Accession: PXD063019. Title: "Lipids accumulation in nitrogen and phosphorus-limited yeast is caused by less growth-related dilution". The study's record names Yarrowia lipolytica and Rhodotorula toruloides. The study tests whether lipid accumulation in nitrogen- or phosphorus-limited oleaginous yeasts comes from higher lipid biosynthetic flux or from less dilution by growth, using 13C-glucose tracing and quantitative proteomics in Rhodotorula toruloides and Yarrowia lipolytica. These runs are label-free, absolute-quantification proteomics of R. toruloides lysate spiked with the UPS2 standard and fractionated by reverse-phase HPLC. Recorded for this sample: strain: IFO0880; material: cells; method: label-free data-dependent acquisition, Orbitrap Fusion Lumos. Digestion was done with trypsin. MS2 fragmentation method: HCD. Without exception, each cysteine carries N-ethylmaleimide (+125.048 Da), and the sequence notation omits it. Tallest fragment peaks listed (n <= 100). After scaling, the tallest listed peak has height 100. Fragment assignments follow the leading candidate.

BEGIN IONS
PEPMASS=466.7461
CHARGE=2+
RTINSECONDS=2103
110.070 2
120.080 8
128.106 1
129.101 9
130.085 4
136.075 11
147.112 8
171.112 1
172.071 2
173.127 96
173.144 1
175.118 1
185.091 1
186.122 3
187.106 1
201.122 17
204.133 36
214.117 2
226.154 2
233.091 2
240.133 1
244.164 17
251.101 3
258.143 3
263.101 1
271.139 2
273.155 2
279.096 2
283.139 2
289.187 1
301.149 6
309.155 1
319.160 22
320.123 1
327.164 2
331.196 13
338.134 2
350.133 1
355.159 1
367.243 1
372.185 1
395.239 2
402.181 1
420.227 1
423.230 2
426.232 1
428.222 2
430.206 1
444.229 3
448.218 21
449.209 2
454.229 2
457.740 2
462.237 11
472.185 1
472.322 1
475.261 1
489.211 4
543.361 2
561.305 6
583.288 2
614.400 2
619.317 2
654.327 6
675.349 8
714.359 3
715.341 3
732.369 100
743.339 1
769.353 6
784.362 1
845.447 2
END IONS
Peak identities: y1 +K = 147.11; y2 +P = 244.16; y3 +S = 331.20; y4 +M = 462.24; y5 +V = 561.31; y6 +N = 675.35; y7 +G = 732.37; y8 +L = 845.45; y8++ = 423.23; b2 +SL = 201.12; b3 +G = 258.14; b4 +N = 372.19; y1-H2O = 129.10; y1-NH3 = 130.09; y2-H2O = 226.15; y4-H2O = 444.23; y7-H2O = 714.36; y7-NH3 = 715.34; b3-H2O = 240.13; b4-NH3 = 355.16; b5-NH3 = 454.23; b8-NH3 = 769.35; a2 = 173.13; parent-H2O++ = 457.74; int LG = 171.11; int GN = 172.07; int SP = 185.09; int NV-CO = 186.12; int NV = 214.12; int GNV = 271.14; int GNVM = 402.18
Proposed sequence: SLGNVMSPK (very high)
Modified residues: none | Molecular formula: C39H69N11O13S | Calculated monoisotopic mass: 931.4797 Da | Intensity explained: 67% | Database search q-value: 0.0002